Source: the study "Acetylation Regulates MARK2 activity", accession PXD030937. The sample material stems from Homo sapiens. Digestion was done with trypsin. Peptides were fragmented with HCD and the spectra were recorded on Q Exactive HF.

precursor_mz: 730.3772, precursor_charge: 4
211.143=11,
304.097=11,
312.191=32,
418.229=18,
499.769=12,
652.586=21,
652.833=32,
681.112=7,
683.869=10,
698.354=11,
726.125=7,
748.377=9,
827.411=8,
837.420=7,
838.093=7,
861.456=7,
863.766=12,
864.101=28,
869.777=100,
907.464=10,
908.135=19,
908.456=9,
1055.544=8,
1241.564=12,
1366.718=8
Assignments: 418.229: y4 | 748.377: y7 | 861.456: y8 | 499.769: y9^2+ | 1055.544: y10 | 1366.718: y13 | 683.869: y13^2+ | 837.420: y22^3+ | 869.777: y23^3+ | 907.464: y24^3+ | 312.191: b3 | 726.125: prec-17^4+ | 211.143: internal PL
Shortlist:
#1 TPLPTLNERD(cam)TEQPTLGHLDSKPSSK (unlikely)
#2 TPLPTLNE(cam)RDTEQPTLGHLDSKPSSK (unlikely)
#3 TPLPTLNERDTE(cam)QPTLGHLDSKPSSK (unlikely)
Precursor neutral mass: 2917.480 Da